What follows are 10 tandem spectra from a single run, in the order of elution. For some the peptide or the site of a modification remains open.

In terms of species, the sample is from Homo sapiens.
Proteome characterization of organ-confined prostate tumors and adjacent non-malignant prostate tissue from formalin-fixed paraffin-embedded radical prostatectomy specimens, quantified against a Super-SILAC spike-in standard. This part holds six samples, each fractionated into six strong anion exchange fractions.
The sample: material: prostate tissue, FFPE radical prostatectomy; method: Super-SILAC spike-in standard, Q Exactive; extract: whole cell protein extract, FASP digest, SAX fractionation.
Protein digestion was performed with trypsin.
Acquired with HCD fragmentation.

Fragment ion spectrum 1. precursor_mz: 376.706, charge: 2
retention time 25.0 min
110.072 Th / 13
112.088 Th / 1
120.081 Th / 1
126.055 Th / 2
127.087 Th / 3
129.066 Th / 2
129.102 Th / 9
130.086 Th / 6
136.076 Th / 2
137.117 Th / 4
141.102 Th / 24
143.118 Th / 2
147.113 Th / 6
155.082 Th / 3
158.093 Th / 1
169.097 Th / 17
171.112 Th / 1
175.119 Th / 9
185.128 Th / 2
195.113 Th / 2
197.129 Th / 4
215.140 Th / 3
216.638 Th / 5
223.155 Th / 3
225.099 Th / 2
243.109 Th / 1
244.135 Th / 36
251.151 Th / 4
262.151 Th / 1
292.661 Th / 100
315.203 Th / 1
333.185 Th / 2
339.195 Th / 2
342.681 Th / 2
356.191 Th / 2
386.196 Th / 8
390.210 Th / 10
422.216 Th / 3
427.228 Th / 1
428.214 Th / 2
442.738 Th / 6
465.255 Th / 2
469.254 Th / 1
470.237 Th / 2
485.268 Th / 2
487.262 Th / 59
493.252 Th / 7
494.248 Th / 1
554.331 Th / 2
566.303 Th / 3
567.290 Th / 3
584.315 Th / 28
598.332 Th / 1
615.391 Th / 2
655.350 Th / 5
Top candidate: PAPPGASR (confident)
Assigned peaks: 175.119 -> y1 +R | 262.151 -> y2 +S | 333.185 -> y3 +A | 390.210 -> y4 +G | 487.262 -> y5 +P | 244.135 -> y5^2 | 584.315 -> y6 +P | 292.661 -> y6^2 | 655.350 -> y7 +A | 169.097 -> b2 +PA | 158.093 -> y1-17 | 469.254 -> y5-18 | 470.237 -> y5-17 | 566.303 -> y6-18 | 567.290 -> y6-17 | 141.102 -> a2 | 127.087 -> int. PG-28 | 129.066 -> int. GA | 155.082 -> int. PG | 195.113 -> int. PP | 112.088 -> R-17 immonium

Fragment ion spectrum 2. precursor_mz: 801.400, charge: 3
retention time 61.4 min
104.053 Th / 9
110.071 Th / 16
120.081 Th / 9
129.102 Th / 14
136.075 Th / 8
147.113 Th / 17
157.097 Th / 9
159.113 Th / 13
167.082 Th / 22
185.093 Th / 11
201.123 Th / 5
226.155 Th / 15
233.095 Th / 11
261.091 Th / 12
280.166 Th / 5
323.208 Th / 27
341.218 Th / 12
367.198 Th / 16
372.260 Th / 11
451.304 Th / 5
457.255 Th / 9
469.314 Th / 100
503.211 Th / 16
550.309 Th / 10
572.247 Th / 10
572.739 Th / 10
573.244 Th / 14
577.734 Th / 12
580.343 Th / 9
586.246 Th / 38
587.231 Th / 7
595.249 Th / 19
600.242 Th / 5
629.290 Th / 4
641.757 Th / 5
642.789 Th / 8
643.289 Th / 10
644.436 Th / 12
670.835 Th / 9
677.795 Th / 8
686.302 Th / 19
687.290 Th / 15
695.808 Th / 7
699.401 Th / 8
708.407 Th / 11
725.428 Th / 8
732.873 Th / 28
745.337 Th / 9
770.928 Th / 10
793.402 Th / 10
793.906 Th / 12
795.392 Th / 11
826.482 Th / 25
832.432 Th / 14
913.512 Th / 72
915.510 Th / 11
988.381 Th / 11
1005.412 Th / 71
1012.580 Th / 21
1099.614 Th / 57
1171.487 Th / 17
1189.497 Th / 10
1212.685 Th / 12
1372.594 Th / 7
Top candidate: METTHSFGNPSISVSTQQPPKK via the M+1 peak (probable)
Assigned peaks: 147.113 -> y1 +K | 372.260 -> y3 +PK | 469.314 -> y4 +P | 725.428 -> y6 +QQ | 826.482 -> y7 +T | 913.512 -> y8 +S | 457.255 -> y8^2 | 1012.580 -> y9 +V | 1099.614 -> y10 +S | 550.309 -> y10^2 | 1212.685 -> y11 +I | 261.091 -> b2 +ME | 600.242 -> b5 +TTH | 1005.412 -> b9 | 503.211 -> b9^2 | 1189.497 -> b11 +PS | 595.249 -> b11^2 | 129.102 -> y1-18 | 451.304 -> y4-18 | 580.343 -> y5-17 | 708.407 -> y6-17 | 988.381 -> b9-17 | 1171.487 -> b11-18 | 586.246 -> b11-18^2 | 642.789 -> b12-18^2 | 1372.594 -> b13-17 | 686.302 -> b13-18^2 | 233.095 -> a2 | 572.247 -> a5 | 795.392 -> p-17^3 | 157.097 -> int. PS-28 | 167.082 -> int. PS-18 | 185.093 -> int. PS | 201.123 -> int. SI | 226.155 -> int. PK | 323.208 -> int. PPK | 104.053 -> M immonium | 110.071 -> H immonium | 120.081 -> F immonium | 643.289 -> b12-18^2 M+1

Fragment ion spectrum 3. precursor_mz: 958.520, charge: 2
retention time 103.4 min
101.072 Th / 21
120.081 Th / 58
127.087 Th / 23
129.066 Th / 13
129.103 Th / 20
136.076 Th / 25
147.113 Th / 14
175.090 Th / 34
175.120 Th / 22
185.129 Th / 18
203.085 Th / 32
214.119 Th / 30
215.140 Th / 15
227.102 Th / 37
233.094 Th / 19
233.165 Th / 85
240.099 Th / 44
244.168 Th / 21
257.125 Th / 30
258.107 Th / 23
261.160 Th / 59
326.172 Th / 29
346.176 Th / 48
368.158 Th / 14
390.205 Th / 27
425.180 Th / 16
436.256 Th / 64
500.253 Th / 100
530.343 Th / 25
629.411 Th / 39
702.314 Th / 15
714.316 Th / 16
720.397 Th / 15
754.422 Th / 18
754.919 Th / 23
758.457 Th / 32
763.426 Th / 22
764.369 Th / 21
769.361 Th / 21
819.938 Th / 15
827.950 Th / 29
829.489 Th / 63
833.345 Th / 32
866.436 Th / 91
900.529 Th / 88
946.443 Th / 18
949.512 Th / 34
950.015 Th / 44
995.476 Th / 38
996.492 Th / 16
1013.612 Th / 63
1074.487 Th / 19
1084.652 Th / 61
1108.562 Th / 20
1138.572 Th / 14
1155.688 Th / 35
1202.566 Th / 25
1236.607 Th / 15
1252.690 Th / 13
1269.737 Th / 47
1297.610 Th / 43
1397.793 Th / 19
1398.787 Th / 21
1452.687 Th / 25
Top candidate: FLEQQNAALAAEVNRLK via the M+1 peak (probable)
Assigned peaks: 147.113 -> y1 +K | 530.343 -> y4 +NRL | 629.411 -> y5 +V | 758.457 -> y6 +E | 829.489 -> y7 +A | 900.529 -> y8 +A | 1013.612 -> y9 +L | 1084.652 -> y10 +A | 1155.688 -> y11 +A | 1269.737 -> y12 +N | 1397.793 -> y13 +Q | 763.426 -> y14^2 +Q | 827.950 -> y15^2 +E | 261.160 -> b2 +FL | 390.205 -> b3 +E | 129.103 -> y1-18 | 754.422 -> y14-18^2 | 754.919 -> y14-17^2 | 500.253 -> b4-18 | 233.165 -> a2 | 949.512 -> p-17^2 | 185.129 -> int. AL | 214.119 -> int. VN | 240.099 -> int. EQ-18 | 257.125 -> int. QQ | 258.107 -> int. EQ | 101.072 -> Q immonium | 120.081 -> F immonium | 950.015 -> p-17^2 M+1 | 1398.787 -> y13 M+1

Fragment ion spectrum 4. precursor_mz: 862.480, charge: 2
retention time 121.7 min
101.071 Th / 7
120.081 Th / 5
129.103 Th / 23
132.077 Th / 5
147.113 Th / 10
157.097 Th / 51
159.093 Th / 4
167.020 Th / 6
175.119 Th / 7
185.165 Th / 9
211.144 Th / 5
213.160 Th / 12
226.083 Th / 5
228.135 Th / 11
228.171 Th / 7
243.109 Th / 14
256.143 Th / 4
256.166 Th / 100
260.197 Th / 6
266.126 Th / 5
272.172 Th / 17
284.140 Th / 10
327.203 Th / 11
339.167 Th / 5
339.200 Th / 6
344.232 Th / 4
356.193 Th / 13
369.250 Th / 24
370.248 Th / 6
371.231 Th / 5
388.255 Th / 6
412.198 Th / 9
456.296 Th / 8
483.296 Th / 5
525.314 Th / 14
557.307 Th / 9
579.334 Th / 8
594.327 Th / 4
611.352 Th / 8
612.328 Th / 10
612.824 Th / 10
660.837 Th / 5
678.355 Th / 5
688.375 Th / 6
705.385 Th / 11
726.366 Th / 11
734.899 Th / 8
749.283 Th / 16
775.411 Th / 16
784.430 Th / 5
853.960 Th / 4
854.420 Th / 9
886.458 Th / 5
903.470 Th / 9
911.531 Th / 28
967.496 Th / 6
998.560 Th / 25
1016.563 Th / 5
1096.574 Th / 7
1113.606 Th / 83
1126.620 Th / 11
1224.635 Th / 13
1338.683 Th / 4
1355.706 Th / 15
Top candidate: (+43.01)-LVLNQPLQSYHQLK (confident)
Assigned peaks: 147.113 -> y1 +K | 260.197 -> y2 +L | 388.255 -> y3 +Q | 525.314 -> y4 +H | 688.375 -> y5 +Y | 775.411 -> y6 +S | 903.470 -> y7 +Q | 1113.606 -> y9 +PL | 557.307 -> y9^2 | 1355.706 -> y11 +NQ | 678.355 -> y11^2 | 734.899 -> y12^2 +L | 784.430 -> y13^2 +V | 157.097 -> b1 +(+43.01)-L | 256.166 -> b2 +V | 369.250 -> b3 +L | 483.296 -> b4 +N | 611.352 -> b5 +Q | 371.231 -> y3-17 | 1096.574 -> y9-17 | 1224.635 -> y10-17 | 612.328 -> y10-18^2 | 612.824 -> y10-17^2 | 1338.683 -> y11-17 | 594.327 -> b5-17 | 129.103 -> a1 | 228.171 -> a2 | 853.960 -> p-17^2 | 185.165 -> int. VL-28 | 211.144 -> int. PL | 213.160 -> int. VL | 228.135 -> int. LN | 243.109 -> int. NQ | 266.126 -> int. HQ | 327.203 -> int. VLN | 339.200 -> int. QPL | 356.193 -> int. LNQ | 101.071 -> Q immonium

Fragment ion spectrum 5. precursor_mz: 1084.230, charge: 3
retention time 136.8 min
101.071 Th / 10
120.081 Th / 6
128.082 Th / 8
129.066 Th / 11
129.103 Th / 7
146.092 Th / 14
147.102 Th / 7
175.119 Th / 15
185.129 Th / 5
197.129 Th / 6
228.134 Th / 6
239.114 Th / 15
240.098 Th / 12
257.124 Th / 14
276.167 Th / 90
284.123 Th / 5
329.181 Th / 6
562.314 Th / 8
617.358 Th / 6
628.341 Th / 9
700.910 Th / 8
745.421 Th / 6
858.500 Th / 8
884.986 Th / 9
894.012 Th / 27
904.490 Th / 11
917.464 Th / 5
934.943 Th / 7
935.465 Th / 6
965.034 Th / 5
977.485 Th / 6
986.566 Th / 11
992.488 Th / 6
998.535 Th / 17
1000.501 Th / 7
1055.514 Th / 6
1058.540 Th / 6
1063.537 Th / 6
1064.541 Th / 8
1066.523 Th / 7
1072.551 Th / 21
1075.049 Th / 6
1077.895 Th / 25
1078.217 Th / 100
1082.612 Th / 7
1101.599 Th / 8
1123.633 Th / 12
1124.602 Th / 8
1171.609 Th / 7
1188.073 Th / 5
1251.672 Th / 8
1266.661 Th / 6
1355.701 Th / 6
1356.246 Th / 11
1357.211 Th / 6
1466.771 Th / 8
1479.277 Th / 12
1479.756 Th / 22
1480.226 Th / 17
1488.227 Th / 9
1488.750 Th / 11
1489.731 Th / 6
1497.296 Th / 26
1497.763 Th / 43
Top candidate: QQPADAAARPGVHETLN(+0.98)EIQHQLQLLDTR (possible); alternatively QQPADAAARPGVHETLNEIQHQLQLLDTR via the M+1 peak (unlikely)
A deamidated peptide is hard to tell from a heavier isotope of the unmodified one.
Assigned peaks under the best match: 175.119 -> y1 +R | 276.167 -> y2 +T | 617.358 -> y5 +LLD | 745.421 -> y6 +Q | 858.500 -> y7 +L | 986.566 -> y8 +Q | 1123.633 -> y9 +H | 562.314 -> y9^2 | 1251.672 -> y10 +Q | 1171.609 -> y20^2 | 1497.763 -> y27^2 | 257.124 -> b2 +QQ | 1063.537 -> b11 | 1000.501 -> b19^2 | 1064.541 -> b20^2 +Q | 1488.227 -> b27^2 | 1488.750 -> y27-18^2 | 239.114 -> b2-18 | 240.098 -> b2-17 | 934.943 -> b18-18^2 | 1055.514 -> b20-18^2 | 1188.073 -> b22-18^2 | 1479.756 -> b27-17^2 | 101.071 -> a1 | 1078.217 -> p-18^3 | 284.123 -> int. PAD

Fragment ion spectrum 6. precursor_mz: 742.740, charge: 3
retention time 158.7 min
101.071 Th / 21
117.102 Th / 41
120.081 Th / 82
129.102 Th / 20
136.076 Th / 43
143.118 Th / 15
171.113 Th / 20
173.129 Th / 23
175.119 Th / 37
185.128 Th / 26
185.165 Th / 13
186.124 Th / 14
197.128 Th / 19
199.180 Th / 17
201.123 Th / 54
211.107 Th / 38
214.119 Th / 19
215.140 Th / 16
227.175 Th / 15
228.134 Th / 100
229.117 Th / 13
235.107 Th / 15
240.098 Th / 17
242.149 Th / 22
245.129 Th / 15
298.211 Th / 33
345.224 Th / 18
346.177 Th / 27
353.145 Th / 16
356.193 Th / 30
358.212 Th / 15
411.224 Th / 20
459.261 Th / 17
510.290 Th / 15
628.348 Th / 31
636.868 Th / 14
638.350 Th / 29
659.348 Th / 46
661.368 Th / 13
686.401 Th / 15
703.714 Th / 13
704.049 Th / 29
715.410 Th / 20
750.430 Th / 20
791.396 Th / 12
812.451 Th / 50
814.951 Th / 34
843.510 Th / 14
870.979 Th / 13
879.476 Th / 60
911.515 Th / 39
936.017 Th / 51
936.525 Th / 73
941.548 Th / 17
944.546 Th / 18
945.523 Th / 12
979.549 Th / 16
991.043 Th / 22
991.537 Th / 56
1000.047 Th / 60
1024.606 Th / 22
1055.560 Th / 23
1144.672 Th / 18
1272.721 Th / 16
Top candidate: VQQLEEQVQSLTKELQGLR (confident)
Assigned peaks: 175.119 -> y1 +R | 345.224 -> y3 +GL | 715.410 -> y6 +ELQ | 358.212 -> y6^2 | 843.510 -> y7 +K | 944.546 -> y8 +T | 1144.672 -> y10 +SL | 1272.721 -> y11 +Q | 636.868 -> y11^2 | 686.401 -> y12^2 +V | 750.430 -> y13^2 +Q | 814.951 -> y14^2 +E | 879.476 -> y15^2 +E | 936.017 -> y16^2 +L | 1000.047 -> y17^2 +Q | 228.134 -> b2 +VQ | 356.193 -> b3 +Q | 628.348 -> y11-17^2 | 991.043 -> y17-18^2 | 991.537 -> y17-17^2 | 1055.560 -> y18-17^2 | 211.107 -> b2-17 | 143.118 -> int. GL-28 | 171.113 -> int. GL | 173.129 -> int. SL-28 | 197.128 -> int. LT-18 | 201.123 -> int. SL | 215.140 -> int. LT | 242.149 -> int. QL | 101.071 -> Q immonium | 936.525 -> y16^2 M+1

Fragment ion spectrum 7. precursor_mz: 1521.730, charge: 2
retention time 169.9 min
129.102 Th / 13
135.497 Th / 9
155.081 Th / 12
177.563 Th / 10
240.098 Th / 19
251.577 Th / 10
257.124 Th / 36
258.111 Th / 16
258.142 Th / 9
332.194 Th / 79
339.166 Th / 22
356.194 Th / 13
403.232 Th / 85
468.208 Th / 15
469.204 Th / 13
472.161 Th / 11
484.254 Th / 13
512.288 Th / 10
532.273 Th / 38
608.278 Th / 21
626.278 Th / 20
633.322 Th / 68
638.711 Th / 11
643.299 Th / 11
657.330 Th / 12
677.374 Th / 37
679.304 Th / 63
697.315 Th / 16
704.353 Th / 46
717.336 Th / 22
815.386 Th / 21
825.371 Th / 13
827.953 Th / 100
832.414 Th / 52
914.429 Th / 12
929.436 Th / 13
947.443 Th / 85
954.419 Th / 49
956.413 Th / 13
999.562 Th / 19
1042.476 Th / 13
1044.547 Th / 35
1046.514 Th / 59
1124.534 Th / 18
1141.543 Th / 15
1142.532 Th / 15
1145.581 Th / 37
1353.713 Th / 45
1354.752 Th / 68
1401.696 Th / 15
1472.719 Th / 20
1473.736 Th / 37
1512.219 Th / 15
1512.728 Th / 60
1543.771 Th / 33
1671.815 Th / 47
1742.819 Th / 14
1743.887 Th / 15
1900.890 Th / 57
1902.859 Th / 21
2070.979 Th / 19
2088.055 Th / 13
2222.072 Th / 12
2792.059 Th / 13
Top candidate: QQVEGTAQEAVSAAGAAAQQVVDQATEAGQK via the M+1 peak (likely); alternatively QQVEGTAQ(+0.98)EAVSAAGAAAQQVVDQATEAGQK (unlikely); alternatively Q(+0.98)QVEGTAQEAVSAAGAAAQQVVDQATEAGQK (unlikely)
Assigned peaks under the best match: 332.194 -> y3 +GQK | 403.232 -> y4 +A | 532.273 -> y5 +E | 633.322 -> y6 +T | 704.353 -> y7 +A | 832.414 -> y8 +Q | 947.443 -> y9 +D | 1046.514 -> y10 +V | 1145.581 -> y11 +V | 1401.696 -> y13 +QQ | 1472.719 -> y14 +A | 1543.771 -> y15 +A | 1671.815 -> y17 +GA | 257.124 -> b2 +QQ | 356.194 -> b3 +V | 643.299 -> b6 +EGT | 1042.476 -> b10 | 1141.543 -> b11 +V | 129.102 -> y1-18 | 258.142 -> y2-17 | 815.386 -> y8-17 | 929.436 -> y9-18 | 240.098 -> b2-17 | 339.166 -> b3-17 | 468.208 -> b4-17 | 626.278 -> b6-17 | 697.315 -> b7-17 | 825.371 -> b8-17 | 954.419 -> b9-17 | 1124.534 -> b11-17 | 1512.219 -> p-18^2 | 1512.728 -> p-17^2

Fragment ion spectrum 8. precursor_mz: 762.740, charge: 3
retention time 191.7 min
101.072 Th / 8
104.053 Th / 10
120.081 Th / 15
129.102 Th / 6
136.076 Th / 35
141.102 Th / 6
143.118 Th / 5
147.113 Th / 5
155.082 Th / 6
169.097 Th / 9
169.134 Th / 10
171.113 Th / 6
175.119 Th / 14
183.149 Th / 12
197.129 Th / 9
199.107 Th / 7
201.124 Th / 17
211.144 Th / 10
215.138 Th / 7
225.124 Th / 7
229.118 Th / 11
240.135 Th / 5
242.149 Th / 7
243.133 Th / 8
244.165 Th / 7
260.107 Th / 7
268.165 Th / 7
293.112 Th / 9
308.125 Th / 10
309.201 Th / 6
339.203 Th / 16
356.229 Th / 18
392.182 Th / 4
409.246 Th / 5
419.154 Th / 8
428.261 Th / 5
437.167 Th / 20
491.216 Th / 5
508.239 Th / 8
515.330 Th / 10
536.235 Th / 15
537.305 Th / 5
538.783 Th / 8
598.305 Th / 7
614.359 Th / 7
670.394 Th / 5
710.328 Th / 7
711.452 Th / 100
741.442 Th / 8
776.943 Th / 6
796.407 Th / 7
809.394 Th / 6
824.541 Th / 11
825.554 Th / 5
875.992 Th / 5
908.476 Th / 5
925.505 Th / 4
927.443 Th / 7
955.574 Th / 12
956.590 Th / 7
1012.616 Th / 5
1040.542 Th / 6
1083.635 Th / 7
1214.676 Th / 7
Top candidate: SGYEVPTPIQMQMIPVGLLGR (confident)
Assigned peaks: 175.119 -> y1 +R | 515.330 -> y5 | 711.452 -> y7 +PV | 356.229 -> y7^2 | 824.541 -> y8 +I | 955.574 -> y9 +M | 1083.635 -> y10 +Q | 1214.676 -> y11 +M | 776.943 -> y14^2 +PIQ | 875.992 -> y16^2 +PT | 308.125 -> b3 +SGY | 437.167 -> b4 +E | 536.235 -> b5 +V | 419.154 -> b4-18 | 508.239 -> a5 | 143.118 -> int. GL-28 | 169.134 -> int. VP-28 | 171.113 -> int. GL | 183.149 -> int. PI-28 | 197.129 -> int. VP | 199.107 -> int. PT | 201.124 -> int. EV-28 | 211.144 -> int. PI | 229.118 -> int. EV | 242.149 -> int. IQ | 260.107 -> int. QM | 293.112 -> int. YE | 339.203 -> int. PIQ | 392.182 -> int. YEV | 409.246 -> int. PTPI | 537.305 -> int. PTPIQ | 598.305 -> int. PIQMQ | 101.072 -> Q immonium | 104.053 -> M immonium | 136.076 -> Y immonium

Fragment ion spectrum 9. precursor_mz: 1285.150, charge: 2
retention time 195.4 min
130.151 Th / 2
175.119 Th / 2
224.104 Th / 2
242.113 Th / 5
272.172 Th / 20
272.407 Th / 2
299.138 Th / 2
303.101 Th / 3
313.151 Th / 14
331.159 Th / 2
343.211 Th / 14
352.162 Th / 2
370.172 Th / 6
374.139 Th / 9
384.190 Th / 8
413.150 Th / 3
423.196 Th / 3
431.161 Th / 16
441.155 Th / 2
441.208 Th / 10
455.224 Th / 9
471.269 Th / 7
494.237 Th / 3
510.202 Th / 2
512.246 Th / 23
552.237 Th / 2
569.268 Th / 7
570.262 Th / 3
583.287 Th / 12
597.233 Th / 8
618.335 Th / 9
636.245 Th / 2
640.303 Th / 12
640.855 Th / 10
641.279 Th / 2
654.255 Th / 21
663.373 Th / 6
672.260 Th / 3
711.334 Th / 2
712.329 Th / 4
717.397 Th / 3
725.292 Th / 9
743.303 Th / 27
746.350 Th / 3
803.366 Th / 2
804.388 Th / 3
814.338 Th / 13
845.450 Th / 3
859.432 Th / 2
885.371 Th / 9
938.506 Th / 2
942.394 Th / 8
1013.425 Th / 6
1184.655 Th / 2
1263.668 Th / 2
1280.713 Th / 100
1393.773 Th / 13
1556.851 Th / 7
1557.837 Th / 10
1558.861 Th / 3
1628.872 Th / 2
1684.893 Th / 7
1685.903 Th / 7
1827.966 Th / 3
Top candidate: (+42.01)-MEAGPSGAAAGAYLPPLQQVFQAPR (confident)
Assigned peaks: 175.119 -> y1 +R | 272.172 -> y2 +P | 343.211 -> y3 +A | 471.269 -> y4 +Q | 618.335 -> y5 +F | 717.397 -> y6 +V | 845.450 -> y7 +Q | 1280.713 -> y11 | 1393.773 -> y12 +L | 1556.851 -> y13 +Y | 1684.893 -> y15 +GA | 303.101 -> b2 +(+42.01)-ME | 374.139 -> b3 +A | 431.161 -> b4 +G | 672.260 -> b7 +PSG | 743.303 -> b8 +A | 814.338 -> b9 +A | 885.371 -> b10 +A | 942.394 -> b11 +G | 1013.425 -> b12 +A | 1263.668 -> y11-17 | 413.150 -> b4-18 | 510.202 -> b5-18 | 597.233 -> b6-18 | 654.255 -> b7-18 | 725.292 -> b8-18 | 224.104 -> int. GPS-18 | 242.113 -> int. GPS | 313.151 -> int. AGPS | 384.190 -> int. PSGAA | 455.224 -> int. PSGAAA | 1685.903 -> y15 M+1

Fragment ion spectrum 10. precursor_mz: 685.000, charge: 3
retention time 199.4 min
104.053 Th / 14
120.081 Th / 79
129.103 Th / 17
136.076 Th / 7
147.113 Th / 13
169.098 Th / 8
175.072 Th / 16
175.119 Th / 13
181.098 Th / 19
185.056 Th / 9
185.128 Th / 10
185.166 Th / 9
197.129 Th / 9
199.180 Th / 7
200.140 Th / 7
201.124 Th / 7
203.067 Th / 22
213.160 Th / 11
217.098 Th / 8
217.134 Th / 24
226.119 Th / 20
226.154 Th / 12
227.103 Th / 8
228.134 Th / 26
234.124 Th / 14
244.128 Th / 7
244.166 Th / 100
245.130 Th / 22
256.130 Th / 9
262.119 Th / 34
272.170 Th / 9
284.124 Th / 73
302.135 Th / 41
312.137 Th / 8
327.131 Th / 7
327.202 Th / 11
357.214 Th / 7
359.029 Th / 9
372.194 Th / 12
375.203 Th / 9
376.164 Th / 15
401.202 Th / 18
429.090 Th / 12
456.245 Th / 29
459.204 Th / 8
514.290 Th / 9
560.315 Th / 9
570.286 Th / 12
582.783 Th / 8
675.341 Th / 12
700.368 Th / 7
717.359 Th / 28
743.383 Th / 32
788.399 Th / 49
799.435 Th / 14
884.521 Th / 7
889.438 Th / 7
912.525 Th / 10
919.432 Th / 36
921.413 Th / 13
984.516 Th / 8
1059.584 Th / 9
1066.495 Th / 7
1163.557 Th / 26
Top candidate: DSVVLNFNPFMAFNPDPK via the M+1 peak (probable)
Assigned peaks: 147.113 -> y1 +K | 244.166 -> y2 +P | 456.245 -> y4 +PD | 570.286 -> y5 +N | 717.359 -> y6 +F | 788.399 -> y7 +A | 919.432 -> y8 +M | 1066.495 -> y9 +F | 1163.557 -> y10 +P | 203.067 -> b2 +DS | 302.135 -> b3 +V | 401.202 -> b4 +V | 514.290 -> b5 +L | 889.438 -> b8 +NFN | 129.103 -> y1-18 | 226.154 -> y2-18 | 185.056 -> b2-18 | 284.124 -> b3-18 | 175.072 -> a2 | 185.166 -> int. VL-28 | 200.140 -> int. LN-28 | 213.160 -> int. VL | 217.134 -> int. PF-28 | 228.134 -> int. LN | 234.124 -> int. NF-28 | 245.130 -> int. PF | 262.119 -> int. NF | 327.131 -> int. NPD | 327.202 -> int. VLN | 375.203 -> int. LNF | 376.164 -> int. NFN | 104.053 -> M immonium | 120.081 -> F immonium